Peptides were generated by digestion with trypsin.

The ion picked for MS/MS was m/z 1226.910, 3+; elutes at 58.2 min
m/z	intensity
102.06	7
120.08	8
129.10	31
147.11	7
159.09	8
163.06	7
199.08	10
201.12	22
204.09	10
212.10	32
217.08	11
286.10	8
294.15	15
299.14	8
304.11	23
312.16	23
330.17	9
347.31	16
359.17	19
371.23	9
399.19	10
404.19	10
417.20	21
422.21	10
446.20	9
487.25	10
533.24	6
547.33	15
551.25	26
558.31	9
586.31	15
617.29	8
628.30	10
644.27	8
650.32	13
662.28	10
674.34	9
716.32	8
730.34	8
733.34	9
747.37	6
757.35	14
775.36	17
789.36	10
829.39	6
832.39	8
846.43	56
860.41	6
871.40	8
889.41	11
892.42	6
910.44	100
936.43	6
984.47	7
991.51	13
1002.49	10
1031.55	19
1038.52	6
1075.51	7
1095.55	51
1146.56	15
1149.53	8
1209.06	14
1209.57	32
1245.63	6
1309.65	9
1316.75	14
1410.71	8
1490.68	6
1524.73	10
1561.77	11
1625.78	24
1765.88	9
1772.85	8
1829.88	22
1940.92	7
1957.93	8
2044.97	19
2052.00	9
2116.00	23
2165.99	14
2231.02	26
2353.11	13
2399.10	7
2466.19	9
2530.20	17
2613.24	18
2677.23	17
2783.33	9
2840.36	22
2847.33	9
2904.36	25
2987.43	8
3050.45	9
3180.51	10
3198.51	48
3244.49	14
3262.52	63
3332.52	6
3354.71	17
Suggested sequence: ISESPNFGGIM(+15.99)LWDASQGFTNTVDGKPYVEQM(+15.99)K (secure, 99%)
Elemental formula: C162H244N40O54S2; Bond coverage: 27 of 32; Neutral mass: 3677.708 Da
Ion assignments: 102.06 = imm. E | 120.08 = imm. F | 129.10 = y1-H2O | 159.09 = imm. W | 201.12 = b2 | 212.10 = internal PN | 217.08 = internal SE | 286.10 = internal SES-H2O | 294.15 = y2 | 299.14 = internal SPN | 304.11 = internal SES | 312.16 = b3-H2O | 330.17 = b3 | 359.17 = internal PNF | 399.19 = b4-H2O | 404.19 = y3-H2O | 417.20 = b4 | 422.21 = y3 | 446.20 = internal SPNF | 487.25 = y4-CH4SO | 533.24 = y4-H2O | 551.25 = y4 | 617.29 = internal PYVEQ | 628.30 = b6 | 650.32 = y5 | 747.37 = a7 | 757.35 = b7-H2O | 775.36 = b7 | 832.39 = b8 | 846.43 = y7-CH4SO | 871.40 = b9-H2O | 889.41 = b9 | 892.42 = y7-H2O | 910.44 = y7 | 1002.49 = b10 | 1031.55 = y9-CH4SO | 1038.52 = y8 | 1095.55 = y9 | 1149.53 = b11 | 1209.06 = y21²⁺ | 1209.57 = y21²⁺ 13C | 1309.65 = y11 | 1410.71 = y12 | 1524.73 = y13 | 1625.78 = y14 | 1765.88 = y16-CH4SO | 1772.85 = y15 | 1829.88 = y16 | 1940.92 = y17-NH3 | 1957.93 = y17 | 2044.97 = y18 | 2052.00 = y19-CH4SO | 2116.00 = y19 | 2231.02 = y20 | 2353.11 = y21-CH4SO | 2399.10 = y21-H2O | 2466.19 = y22-CH4SO | 2530.20 = y22 | 2613.24 = y23-CH4SO | 2677.23 = y23 | 2783.33 = y25-CH4SO | 2840.36 = y26-CH4SO | 2847.33 = y25 | 2904.36 = y26 | 2987.43 = y27-CH4SO | 3198.51 = y29-CH4SO | 3244.49 = y29-H2O | 3262.52 = y29 | 3332.52 = y30-NH3